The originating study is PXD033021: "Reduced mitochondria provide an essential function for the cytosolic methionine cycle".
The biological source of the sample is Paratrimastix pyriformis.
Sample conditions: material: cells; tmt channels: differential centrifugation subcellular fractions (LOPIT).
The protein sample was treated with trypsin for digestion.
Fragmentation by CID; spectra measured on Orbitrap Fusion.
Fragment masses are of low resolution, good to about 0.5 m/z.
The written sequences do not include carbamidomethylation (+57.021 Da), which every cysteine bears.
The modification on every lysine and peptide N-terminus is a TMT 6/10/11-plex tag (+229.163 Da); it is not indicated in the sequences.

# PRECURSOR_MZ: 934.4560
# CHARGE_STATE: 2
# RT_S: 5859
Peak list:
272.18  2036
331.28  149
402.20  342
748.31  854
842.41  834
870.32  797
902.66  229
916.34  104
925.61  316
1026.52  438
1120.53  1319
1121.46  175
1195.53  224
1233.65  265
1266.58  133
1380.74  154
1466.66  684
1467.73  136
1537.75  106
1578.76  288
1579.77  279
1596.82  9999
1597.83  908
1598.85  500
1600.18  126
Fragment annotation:
272.18,y2 +PR
748.31,y6
1026.52,y8 +YD
1466.66,y13
1537.75,y14 +A
331.28,b1 +T
402.20,b2 +A
842.41,b7
1120.53,b9 +YD
1233.65,b10 +I
1380.74,b11 +F
1596.82,b13 +TD
1578.76,b13-H2O
925.61,precursor-H2O++
1121.46,b9 isotope
1467.73,y13 isotope
1597.83,b13 isotope
Sequences that fit:
#1 TAPGGNDYDIFTDPR, 0.99
Mods: only the fixed ones
Molecular formula: C79[13C]4H123N20[15N]O28
Theoretical neutral mass: 1866.8951 Da
Intensity explained: 89%
Bond coverage: 7 of 14
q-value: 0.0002
Protein match: Phosphomannomutase (PAPYR_774, A0ABQ8UYW3)
Residues: 208-222
Residues whose order the peaks leave open: P3-D7, Y8-D9, T12-D13, P14-R15